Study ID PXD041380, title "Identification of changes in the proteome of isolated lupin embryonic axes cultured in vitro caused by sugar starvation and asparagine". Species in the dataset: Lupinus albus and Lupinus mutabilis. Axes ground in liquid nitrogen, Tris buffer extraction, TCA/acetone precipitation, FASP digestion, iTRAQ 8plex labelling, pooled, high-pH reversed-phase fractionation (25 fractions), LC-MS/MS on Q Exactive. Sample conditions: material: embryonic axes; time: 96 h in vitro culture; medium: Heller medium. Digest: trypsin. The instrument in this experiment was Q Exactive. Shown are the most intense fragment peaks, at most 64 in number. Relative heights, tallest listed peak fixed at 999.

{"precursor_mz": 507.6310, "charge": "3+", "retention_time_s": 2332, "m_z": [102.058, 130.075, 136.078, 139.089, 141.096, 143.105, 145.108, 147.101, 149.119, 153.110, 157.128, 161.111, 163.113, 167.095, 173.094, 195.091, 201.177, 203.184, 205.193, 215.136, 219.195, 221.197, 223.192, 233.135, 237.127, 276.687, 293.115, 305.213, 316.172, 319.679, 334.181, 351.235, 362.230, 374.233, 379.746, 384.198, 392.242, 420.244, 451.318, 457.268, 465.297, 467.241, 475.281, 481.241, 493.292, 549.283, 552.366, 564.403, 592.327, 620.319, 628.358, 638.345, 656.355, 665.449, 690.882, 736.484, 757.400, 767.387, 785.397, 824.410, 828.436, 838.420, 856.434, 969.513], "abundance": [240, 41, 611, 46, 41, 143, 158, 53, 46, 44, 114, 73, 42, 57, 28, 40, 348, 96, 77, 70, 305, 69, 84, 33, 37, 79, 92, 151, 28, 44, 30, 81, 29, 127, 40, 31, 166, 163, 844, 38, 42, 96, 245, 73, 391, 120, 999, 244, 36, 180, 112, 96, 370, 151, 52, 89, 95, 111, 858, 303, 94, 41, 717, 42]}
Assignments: 451.318 = y1, 552.366 = y2, 276.687 = y2++, 665.449 = y3, 736.484 = y4, 392.242 = b1, 493.292 = b2, 656.355 = b3, 785.397 = b4, 856.434 = b5, 969.513 = b6, 475.281 = b2-H2O, 638.345 = b3-H2O, 767.387 = b4-H2O, 838.420 = b5-H2O, 465.297 = a2, 628.358 = a3, 757.400 = a4, 828.436 = a5, 293.115 = int. YE, 305.213 = intact tag
Candidates, best first:
* [+304.2054]-STYEAITK[+304.2054]	99%
Modified residues: an iTRAQ 8-plex tag on the N-terminus and an iTRAQ 8-plex tag on K8; Molecular formula: C54[13C]14H113N15[15N]2O21; Monoisotopic mass: 1519.8707 Da; Error: +0.3 ppm; Residues the ladder does not order: none